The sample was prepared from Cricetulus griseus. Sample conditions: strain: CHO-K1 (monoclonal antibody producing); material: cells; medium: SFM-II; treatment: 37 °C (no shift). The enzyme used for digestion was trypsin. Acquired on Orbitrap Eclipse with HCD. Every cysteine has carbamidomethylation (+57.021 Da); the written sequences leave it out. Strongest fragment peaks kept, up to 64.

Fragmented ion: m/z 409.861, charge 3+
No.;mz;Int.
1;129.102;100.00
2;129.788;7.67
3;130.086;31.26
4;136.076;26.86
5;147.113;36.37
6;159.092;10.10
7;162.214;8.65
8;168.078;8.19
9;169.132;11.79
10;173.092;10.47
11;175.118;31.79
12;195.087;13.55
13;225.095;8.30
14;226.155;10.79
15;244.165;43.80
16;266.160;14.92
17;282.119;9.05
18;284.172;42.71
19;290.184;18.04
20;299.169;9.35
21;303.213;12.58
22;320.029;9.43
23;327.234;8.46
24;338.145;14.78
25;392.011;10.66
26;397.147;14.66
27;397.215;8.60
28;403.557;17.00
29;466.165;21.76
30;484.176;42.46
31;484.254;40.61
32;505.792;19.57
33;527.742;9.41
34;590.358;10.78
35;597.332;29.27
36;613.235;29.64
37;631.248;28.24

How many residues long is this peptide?
11 amino acid residues.

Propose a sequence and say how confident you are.
HGSDSFLAEHK
Estimated probability: 0.99

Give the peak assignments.
129.102 is y1-18; 284.172 is y2; 484.176 is b5; 484.254 is y4; 147.113 is y1; 130.086 is y1-17; 613.235 is b6-18; 597.332 is y5; 631.248 is b6; 466.165 is b5-18; 266.160 is y2-18; 338.145 is internal-AEH; 397.147 is b4; 195.087 is b2; 299.169 is y5^2+; 282.119 is b3

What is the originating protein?
peptidylprolyl isomerase (Fkbp3, A0A8C2MYU6), residues 32 to 42.